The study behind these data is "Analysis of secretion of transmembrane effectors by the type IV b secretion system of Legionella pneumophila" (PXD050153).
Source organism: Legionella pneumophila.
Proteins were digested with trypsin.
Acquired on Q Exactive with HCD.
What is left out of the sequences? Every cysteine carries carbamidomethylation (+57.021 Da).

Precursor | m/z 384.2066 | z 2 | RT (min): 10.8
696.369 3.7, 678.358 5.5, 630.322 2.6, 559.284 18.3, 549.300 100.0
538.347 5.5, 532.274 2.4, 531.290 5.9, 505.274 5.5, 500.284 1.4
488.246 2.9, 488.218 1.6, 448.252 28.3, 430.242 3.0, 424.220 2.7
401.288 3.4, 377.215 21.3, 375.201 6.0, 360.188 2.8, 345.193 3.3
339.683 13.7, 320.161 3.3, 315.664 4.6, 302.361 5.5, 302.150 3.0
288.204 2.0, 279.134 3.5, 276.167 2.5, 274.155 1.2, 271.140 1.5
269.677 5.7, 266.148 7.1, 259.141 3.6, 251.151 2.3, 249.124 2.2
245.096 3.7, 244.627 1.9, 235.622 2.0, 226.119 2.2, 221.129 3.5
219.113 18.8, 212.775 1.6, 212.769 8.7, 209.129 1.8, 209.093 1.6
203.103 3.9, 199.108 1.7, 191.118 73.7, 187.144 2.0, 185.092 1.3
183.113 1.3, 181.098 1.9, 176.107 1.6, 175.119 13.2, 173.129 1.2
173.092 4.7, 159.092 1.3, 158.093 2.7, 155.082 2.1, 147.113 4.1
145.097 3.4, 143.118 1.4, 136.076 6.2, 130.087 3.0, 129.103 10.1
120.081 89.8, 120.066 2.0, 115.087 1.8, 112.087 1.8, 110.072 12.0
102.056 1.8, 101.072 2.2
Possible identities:
#1 AFTATTR (prob. 0.99)
Modifications: none; Formula: C33H54N10O11; Precursor mass error: +1.7 ppm; Bonds covered: 6 of 6; Precursor neutral mass: 766.399 Da; Termini: one end was not made by the enzyme; Residues the ladder does not order: none
Peak labels:
112.087	immonium R-NH3
120.081	immonium F
145.097	int(TA-CO)
155.082	int(TA-H2O)
158.093	y1-NH3
173.092	int(TA)
175.119	y1
185.092	int(TT-H2O)
191.118	a2
203.103	int(TT)
219.113	b2
221.129	int(FT-CO)
249.124	int(FT)
259.141	y2-NH3
266.148	y5-H2O++
276.167	y2
302.150	b3-H2O
320.161	b3
339.683	y6-H2O++
360.188	y3-NH3
375.201	p-H2O++
377.215	y3
430.242	y4-H2O
448.252	y4
531.290	y5-H2O
532.274	y5-NH3
549.300	y5
678.358	y6-H2O
696.369	y6